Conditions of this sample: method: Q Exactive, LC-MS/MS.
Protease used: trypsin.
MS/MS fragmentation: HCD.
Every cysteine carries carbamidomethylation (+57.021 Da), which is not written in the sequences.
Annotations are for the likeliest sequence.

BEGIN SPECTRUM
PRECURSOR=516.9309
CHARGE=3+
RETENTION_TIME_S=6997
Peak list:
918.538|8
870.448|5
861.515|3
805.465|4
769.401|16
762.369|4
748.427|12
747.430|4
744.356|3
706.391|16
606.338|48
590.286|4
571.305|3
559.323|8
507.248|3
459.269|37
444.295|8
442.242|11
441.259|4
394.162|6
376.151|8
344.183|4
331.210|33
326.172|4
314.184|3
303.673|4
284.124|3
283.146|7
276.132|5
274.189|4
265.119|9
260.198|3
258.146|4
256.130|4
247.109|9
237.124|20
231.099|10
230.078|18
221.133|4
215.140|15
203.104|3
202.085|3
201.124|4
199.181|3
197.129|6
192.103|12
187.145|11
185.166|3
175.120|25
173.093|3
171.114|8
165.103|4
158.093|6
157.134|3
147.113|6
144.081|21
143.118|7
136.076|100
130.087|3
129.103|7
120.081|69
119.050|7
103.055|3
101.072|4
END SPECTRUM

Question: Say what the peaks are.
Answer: 175.12: y1, 274.19: y2, 331.21: y3, 459.27: y4, 606.34: y5, 303.67: y5^2+, 769.40: y6, 870.45: y7, 265.12: b2, 394.16: b3, 507.25: b4, 158.09: y1-NH3, 314.18: y3-NH3, 441.26: y4-H2O, 442.24: y4-NH3, 247.11: b2-H2O, 376.15: b3-H2O, 590.29: b5-H2O, 762.37: b7-H2O, 237.12: a2, 173.09: int. TA, 187.15: int. IT-CO, 197.13: int. IT-H2O, 203.10: int. TE-CO, 215.14: int. IT, 231.10: int. TE, 326.17: int. TEI-H2O, 344.18: int. TEI, 101.07: imm Q, 120.08: imm F, 136.08: imm Y

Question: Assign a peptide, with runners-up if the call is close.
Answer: YTEITATYFQGVR 99%